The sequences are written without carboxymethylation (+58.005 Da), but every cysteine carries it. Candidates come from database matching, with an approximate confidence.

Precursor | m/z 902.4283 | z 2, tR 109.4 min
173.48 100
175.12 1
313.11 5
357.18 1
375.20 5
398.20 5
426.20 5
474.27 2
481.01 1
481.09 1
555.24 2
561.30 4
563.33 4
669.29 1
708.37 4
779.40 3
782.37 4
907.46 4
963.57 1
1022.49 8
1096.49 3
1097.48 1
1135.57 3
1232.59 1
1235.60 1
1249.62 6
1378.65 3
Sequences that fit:
  [-17.0265]-QSNLENLDQAFSVAER | 99%
Modified residues: cyclisation to pyroglutamate on the N-terminus
Formula: C76H118N22O29
Calculated mass: 1802.8435 Da
Precursor error: -0.8 ppm
Fragment matches:
ion	m/z
y1	175.12
y3	375.20
y4	474.27
y5	561.30
y6	708.37
y7	779.40
y8	907.46
y9	1022.49
y10	1135.57
y11	1249.62
y12	1378.65
b3	313.11
b4	426.20
b5	555.24
b6	669.29
b7	782.37
b10	1096.49
y11-NH3	1232.59
a4	398.20
internal NLE	357.18

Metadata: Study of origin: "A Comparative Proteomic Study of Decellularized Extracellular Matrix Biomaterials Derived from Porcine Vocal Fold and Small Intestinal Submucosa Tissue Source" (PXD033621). The sample was prepared from Sus scrofa. Sample details: material: vocal fold; treatment: native (not decellularized). The peptides result from digestion with trypsin. Data acquired on Orbitrap Fusion.